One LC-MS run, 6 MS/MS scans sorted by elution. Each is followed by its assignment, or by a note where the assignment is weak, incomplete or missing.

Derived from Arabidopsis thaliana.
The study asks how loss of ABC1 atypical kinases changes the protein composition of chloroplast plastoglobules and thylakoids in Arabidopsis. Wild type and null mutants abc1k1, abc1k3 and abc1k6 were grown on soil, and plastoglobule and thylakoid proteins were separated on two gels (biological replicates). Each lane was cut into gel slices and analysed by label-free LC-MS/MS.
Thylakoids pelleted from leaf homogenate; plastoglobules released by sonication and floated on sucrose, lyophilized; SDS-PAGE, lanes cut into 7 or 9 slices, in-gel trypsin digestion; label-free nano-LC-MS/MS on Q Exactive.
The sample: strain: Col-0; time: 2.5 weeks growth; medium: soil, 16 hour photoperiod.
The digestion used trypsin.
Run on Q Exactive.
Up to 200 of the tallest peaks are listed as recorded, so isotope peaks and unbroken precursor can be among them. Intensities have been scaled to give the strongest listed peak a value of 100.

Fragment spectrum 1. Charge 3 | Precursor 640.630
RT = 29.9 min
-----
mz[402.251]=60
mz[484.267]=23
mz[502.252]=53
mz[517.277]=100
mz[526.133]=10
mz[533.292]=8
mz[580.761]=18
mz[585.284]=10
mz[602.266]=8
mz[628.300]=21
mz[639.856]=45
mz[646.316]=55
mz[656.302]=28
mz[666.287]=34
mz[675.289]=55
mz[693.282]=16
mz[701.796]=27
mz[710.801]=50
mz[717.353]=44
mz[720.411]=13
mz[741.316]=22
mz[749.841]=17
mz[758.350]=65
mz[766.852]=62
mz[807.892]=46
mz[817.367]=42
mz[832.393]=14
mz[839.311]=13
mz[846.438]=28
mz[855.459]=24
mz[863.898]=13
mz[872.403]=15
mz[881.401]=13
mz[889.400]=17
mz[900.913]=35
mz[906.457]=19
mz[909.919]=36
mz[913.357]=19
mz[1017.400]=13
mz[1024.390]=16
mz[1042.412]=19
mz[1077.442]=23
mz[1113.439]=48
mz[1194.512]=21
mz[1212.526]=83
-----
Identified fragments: y3 = 402.251 | y4 = 517.277 | y5 = 646.316 | y6 = 717.353 | y7 = 832.393 | y8 = 889.400 | y9 = 1042.412 | y10 = 1113.439 | y11 = 1212.526 | y12 2+ = 675.289 | y13 2+ = 710.801 | y16 2+ = 881.401 | y17 2+ = 909.919 | b12 2+ = 602.266 | y5-H2O = 628.300 | y9-H2O = 1024.390 | y11-H2O = 1194.512 | y12-H2O 2+ = 666.287 | y13-H2O 2+ = 701.796 | y14-H2O 2+ = 758.350 | y15-H2O 2+ = 807.892 | y16-H2O 2+ = 872.403 | y17-H2O 2+ = 900.913
Likeliest peptide: TGEVIAHVAEGDAEDINR, carrying an aluminium ion in place of three protons (+23.958 Da) at an undetermined site
Match confidence: high

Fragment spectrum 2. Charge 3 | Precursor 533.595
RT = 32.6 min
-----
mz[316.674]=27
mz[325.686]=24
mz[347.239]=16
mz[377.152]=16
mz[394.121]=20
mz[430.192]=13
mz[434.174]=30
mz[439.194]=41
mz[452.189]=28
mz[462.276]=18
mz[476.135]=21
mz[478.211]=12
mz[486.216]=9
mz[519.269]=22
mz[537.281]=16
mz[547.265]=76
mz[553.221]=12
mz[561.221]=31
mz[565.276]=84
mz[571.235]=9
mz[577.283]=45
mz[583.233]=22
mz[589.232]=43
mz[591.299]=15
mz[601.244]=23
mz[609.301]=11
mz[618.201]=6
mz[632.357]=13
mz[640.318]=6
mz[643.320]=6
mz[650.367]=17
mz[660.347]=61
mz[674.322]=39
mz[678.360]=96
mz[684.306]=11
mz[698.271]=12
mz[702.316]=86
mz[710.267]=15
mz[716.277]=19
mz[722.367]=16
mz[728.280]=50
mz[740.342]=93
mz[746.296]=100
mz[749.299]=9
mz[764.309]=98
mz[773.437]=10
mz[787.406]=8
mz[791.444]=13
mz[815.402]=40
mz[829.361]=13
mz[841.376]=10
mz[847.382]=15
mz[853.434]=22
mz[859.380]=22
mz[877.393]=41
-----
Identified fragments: y4 = 486.216 | y5 = 601.244 | y6 = 764.309 | y7 = 877.393 | b5 = 609.301 | y5-H2O = 583.233 | y6-H2O = 746.296 | y7-H2O = 859.380 | y7-H2O 2+ = 430.192 | b4-H2O = 478.211
Likeliest peptide: EQHTLIIYDDLSK with an aluminium ion in place of three protons (+23.958 Da); the site is not settled
Match confidence: low

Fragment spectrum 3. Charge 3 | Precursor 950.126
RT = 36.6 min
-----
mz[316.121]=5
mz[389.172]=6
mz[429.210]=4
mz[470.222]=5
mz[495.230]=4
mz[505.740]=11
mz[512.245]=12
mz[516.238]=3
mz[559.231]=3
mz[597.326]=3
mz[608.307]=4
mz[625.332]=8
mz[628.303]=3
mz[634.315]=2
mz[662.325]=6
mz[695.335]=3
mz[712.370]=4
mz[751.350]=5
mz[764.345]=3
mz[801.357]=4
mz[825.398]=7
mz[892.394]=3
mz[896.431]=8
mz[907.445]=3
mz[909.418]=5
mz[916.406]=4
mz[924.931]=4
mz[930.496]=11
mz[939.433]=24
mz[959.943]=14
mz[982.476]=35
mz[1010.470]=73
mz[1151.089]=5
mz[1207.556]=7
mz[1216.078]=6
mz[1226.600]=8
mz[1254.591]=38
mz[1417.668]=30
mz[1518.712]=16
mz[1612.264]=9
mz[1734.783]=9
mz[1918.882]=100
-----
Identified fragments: y9 = 930.496 | b6 = 662.325 | b7 = 825.398 | b8 = 939.433 | b8 2+ = 470.222 | b9 = 1010.470 | b9 2+ = 505.740 | b11 = 1254.591 | b12 = 1417.668 | b13 = 1518.712 | b18 = 1918.882 | b18 2+ = 959.943 | b13-NH3 2+ = 751.350 | a9 = 982.476 | a11 = 1226.600 | internal SNNI = 429.210 | internal PVSNN = 512.245 | internal PVSNNI = 625.332
Likeliest peptide: YRPSSAYNAPFYTTNGGAPVSNNISSL
Match confidence: high
Share of listed intensity explained: 78% | Peptide ends: one end was not made by the enzyme | Residues whose order the peaks leave open: Y1-A6, P10-F11, T14-A18, P19-L27

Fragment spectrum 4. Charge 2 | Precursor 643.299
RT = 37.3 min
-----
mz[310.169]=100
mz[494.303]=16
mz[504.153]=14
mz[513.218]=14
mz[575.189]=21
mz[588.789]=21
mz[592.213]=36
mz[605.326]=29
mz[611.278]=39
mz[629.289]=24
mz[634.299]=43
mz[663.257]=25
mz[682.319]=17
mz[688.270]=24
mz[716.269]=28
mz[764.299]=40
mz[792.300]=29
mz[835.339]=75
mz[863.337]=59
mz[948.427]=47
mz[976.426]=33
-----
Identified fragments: -
Likeliest peptide: not identified

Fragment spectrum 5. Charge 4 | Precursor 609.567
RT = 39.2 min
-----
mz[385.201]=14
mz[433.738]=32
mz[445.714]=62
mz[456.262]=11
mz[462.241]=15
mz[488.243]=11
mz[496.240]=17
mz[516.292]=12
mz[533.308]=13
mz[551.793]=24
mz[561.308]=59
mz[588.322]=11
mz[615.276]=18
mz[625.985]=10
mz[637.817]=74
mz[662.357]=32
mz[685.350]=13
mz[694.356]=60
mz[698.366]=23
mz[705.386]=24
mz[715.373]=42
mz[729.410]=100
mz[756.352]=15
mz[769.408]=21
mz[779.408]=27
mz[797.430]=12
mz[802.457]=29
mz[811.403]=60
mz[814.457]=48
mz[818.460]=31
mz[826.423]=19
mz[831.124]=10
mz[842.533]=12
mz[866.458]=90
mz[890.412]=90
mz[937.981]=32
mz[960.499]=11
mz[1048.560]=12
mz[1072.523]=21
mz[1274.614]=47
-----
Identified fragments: y7 = 769.408 | y7 2+ = 385.201 | y8 = 866.458 | y8 2+ = 433.738 | y12 = 1274.614 | y12 2+ = 637.817 | y13 2+ = 694.356 | y15 2+ = 811.403 | y18 2+ = 937.981 | b4 = 462.241 | b5 = 561.308 | b7 = 715.373 | b8 = 814.457 | b10 = 1048.560 | y8-CH4SO = 802.457 | y13-CH4SO 2+ = 662.357 | y13-H2O 2+ = 685.350 | y15-CH4SO 2+ = 779.408 | b7-NH3 = 698.366 | b8-NH3 = 797.430 | b9-NH3 = 960.499 | a5 = 533.308
Likeliest peptide: FLSNVPGVYAIGDVIPGPM(+15.99)LAHK, carrying an aluminium ion in place of three protons (+23.958 Da) at an undetermined site
Match confidence: very low

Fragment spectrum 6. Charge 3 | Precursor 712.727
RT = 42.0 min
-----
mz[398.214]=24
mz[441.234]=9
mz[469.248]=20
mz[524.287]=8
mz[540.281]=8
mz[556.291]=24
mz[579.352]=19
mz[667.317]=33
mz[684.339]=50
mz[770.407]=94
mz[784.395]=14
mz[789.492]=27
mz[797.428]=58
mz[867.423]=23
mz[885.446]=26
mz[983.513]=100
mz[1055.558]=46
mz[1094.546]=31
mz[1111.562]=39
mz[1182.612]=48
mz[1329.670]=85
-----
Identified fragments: y3 = 398.214 | y4 = 469.248 | y5 = 556.291 | y6 = 684.339 | y7 = 797.428 | y8 = 983.513 | y9 = 1111.562 | y10 = 1182.612 | y11 = 1329.670 | y13 2+ = 770.407 | y6-NH3 = 667.317 | y9-NH3 = 1094.546 | b5-H2O = 579.352 | b7-H2O = 789.492
Likeliest peptide: QILIEPIFAQWIQSAH(+57.02)GK
Match confidence: moderate
Close rivals: QILIEPIFAQWIQSAHGK(+57.02) - very low
Positional isomers that this scan does not fully resolve.